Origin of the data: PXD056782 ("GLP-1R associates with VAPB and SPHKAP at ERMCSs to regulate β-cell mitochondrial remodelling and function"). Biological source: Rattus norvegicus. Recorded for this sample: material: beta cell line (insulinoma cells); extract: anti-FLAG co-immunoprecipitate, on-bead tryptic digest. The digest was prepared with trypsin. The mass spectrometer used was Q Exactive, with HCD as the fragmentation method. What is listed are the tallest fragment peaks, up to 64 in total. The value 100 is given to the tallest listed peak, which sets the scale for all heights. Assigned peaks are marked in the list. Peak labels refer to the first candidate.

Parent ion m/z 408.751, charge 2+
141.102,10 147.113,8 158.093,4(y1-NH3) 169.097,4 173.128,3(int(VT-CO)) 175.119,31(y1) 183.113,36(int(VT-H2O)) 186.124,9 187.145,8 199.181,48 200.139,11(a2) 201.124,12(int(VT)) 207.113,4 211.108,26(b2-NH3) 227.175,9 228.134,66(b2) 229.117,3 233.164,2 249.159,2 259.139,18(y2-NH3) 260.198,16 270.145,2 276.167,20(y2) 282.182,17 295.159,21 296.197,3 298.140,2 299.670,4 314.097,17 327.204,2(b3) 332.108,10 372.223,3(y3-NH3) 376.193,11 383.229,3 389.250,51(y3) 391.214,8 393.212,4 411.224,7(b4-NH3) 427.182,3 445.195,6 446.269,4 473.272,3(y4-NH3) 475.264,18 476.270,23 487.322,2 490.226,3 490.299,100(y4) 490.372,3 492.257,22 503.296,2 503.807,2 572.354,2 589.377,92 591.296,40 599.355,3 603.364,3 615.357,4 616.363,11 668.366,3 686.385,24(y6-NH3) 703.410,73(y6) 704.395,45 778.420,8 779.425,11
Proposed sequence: LNVTITR 0.99
Modified residues: none
Formula: C35H65N11O11
Calculated monoisotopic mass: 815.4865 Da
Share of listed intensity explained: 48%
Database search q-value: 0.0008